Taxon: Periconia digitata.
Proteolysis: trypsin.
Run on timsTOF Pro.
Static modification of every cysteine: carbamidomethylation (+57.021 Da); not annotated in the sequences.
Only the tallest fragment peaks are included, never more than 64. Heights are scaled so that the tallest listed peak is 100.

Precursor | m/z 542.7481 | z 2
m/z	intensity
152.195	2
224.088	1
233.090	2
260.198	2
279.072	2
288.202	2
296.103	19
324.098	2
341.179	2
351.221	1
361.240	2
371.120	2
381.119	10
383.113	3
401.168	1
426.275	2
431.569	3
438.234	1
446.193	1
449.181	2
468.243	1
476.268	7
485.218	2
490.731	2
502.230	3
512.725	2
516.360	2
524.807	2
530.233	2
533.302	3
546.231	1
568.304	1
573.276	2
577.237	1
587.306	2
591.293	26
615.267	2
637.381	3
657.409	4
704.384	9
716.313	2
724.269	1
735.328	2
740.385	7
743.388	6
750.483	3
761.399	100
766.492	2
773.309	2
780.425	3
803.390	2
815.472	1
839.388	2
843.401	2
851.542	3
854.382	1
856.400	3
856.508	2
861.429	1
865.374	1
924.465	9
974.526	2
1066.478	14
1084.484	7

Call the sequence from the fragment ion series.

Converting the precursor at m/z 542.7481 (2+) to neutral mass gives 1083.482 Da.

Beginning at water plus a proton (19.018), read the y ions from the C-terminus:
y2 260.198: +241.180 = a gap consistent with K + L/I
y3 361.240: +101.042 = T
y4 476.268: +115.028 = D
y5 591.293: +115.025 = D
y6 704.384: +113.091 = L/I
y7 761.399: +57.015 = G
y8 924.465: +163.066 = Y
Gap between the last y ion and the whole peptide (MH+): 160.02 = C(+57.02)

b ions read from the N-terminal end; the starting point is a proton (1.007):
b2 324.098: +323.091 = a gap consistent with C(+57.02) + Y
b3 381.119: +57.021 = G
b(n) 724.269: +343.150 = residues not identified by this step
The whole peptide (MH+ - H2O) lies 342.21 above the last b ion, matching residues not identified by this step

Together the steps give CYGLDDT[gap 241.180], with each open stretch written as its mass. Read L as L or I.

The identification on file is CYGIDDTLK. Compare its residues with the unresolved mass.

LK weighs 241.179, for the gap of 241.180.
Peptide mass: 1083.491 Da (calculated).

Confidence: confident
Ions assigned: y2 (260.20), a2 (296.10), b2 (324.10), y3 (361.24), b3 (381.12), y4 (476.27), y5-18 (573.28), y5 (591.29), y6 (704.38), b6 (724.27), y7-18 (743.39), y7 (761.40), y8 (924.47), prec (1084.48)